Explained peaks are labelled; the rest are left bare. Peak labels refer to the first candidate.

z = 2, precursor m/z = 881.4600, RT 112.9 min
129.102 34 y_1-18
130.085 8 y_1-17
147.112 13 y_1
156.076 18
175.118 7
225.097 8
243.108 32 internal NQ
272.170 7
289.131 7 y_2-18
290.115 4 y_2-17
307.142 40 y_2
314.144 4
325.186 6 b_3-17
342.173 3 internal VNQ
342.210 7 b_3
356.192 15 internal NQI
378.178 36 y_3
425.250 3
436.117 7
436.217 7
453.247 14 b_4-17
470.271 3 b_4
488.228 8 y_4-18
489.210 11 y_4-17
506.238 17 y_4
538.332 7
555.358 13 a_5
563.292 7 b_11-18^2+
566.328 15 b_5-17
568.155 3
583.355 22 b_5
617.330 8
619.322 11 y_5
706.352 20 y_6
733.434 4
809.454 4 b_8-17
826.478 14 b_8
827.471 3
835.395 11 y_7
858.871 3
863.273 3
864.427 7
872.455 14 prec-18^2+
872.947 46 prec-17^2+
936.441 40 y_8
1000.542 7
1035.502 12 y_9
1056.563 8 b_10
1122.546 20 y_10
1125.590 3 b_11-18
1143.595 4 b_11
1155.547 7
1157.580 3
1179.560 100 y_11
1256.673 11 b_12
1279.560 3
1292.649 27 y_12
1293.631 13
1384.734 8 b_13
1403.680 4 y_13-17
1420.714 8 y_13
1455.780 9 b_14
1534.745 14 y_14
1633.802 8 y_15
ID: KVNQIGSVTESIQAC[Carbamidomethyl]K
Confidence: tentative
Other possibilities: KVNQIGSVTESLQAC[Carbamidomethyl]K - tentative
Mass alone cannot separate the I and L versions.
Precursor neutral mass: 1760.905 Da

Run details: The sample was prepared from Homo sapiens. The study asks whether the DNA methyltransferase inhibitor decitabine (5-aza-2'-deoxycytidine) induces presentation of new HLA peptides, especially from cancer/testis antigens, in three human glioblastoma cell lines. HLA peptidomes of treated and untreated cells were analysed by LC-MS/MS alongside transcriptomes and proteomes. Recorded for this sample: material: glioblastoma cell line cells. Fragmentation: HCD.